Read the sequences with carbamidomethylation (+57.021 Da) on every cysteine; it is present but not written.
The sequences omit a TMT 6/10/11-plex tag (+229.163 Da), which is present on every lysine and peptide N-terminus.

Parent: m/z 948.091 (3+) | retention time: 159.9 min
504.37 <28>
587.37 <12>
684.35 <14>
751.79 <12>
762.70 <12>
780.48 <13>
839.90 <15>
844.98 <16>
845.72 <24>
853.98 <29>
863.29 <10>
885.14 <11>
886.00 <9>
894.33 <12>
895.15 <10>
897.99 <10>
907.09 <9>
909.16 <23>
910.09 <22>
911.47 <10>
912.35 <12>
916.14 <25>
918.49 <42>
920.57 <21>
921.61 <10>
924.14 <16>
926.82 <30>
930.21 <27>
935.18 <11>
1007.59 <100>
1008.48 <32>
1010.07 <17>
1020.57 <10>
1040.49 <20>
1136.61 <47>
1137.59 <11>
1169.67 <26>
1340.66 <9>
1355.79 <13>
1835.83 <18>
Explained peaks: 504.37: y8++ or b2-NH3+, 587.37: y5+, 684.35: b3+, 751.79: b11++, 780.48: b5-H2O+ or b12++, 844.98: b13-H2O++, 853.98: b13++, 912.35: b6+, 918.49: b14++, 1007.59: y8+, 1008.48: y8+ 13C, 1040.49: b7+, 1136.61: y9+, 1137.59: y9+ 13C, 1169.67: b8+, 1340.66: y11+, 1355.79: b10+, 1835.83: b14+
Possible identities:
  YQYGGNQEGEM(ox)GFEPCYAEVLR	probable, 90%
Modifications: oxidation on M11 | Molecular formula: C121[13C]4H181N30[15N]O41S2 | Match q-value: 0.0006 | Order not shown by the fragments: Y1-Y3, G4-N6, G9-E10, G12-F13, P15-Y17, A18-R22

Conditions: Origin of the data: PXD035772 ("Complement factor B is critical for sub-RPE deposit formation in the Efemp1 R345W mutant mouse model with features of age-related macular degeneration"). Organism(s): Mus musculus. The study tests whether alternative complement pathway factor B (Cfb) is needed for sub-RPE deposit formation in Efemp1 R345W knock-in mice, a model with features of age-related macular degeneration. Eye proteomes from aged mice of different genotypes were compared by TMT11 multiplexed quantitative proteomics. All runs are fractions of one pooled labelled sample. Proteins were cut into peptides with trypsin. The mass spectrometer used was Orbitrap Fusion Lumos, with CID as the fragmentation method. Fragments were measured at unit resolution, so match them within 0.5 m/z.